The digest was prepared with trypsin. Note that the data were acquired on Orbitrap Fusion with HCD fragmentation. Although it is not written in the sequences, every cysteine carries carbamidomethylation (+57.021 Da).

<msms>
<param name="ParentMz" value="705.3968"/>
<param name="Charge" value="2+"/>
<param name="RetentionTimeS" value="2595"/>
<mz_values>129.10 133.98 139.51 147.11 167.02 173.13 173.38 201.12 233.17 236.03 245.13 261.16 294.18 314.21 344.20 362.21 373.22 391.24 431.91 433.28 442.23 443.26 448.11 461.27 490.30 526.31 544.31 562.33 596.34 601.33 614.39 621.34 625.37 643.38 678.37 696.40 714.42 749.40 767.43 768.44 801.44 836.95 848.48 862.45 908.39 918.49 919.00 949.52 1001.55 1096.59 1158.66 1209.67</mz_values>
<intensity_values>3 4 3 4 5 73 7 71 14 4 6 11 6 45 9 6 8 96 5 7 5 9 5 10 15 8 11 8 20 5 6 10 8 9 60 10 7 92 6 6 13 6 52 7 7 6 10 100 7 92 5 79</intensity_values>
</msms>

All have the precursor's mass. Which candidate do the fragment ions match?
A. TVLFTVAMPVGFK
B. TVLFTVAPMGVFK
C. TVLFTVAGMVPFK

Choose C, TVLFTVAGMVPFK.

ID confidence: high
Explained peaks: y9 (949.52); y3 (391.24); y10 (1096.59); y7 (749.40); y11 (1209.67); a2 (173.13); b2 (201.12); y6 (678.37); y8 (848.48); b3 (314.21); y11-H2O++ (596.34); y4 (490.30); int. LF-CO (233.17); int. LF (261.16); b5-H2O (544.31); y5 (621.34); b4 (461.27); b6-H2O (643.38); int. VPF (344.20); b4-H2O (443.26); b5 (562.33); y3-H2O (373.22); b7-H2O (714.42); a4 (433.28); b10-H2O (1001.55); int. LFT (362.21); int. PF (245.13); y2 (294.18); y1 (147.11); y1-H2O (129.10)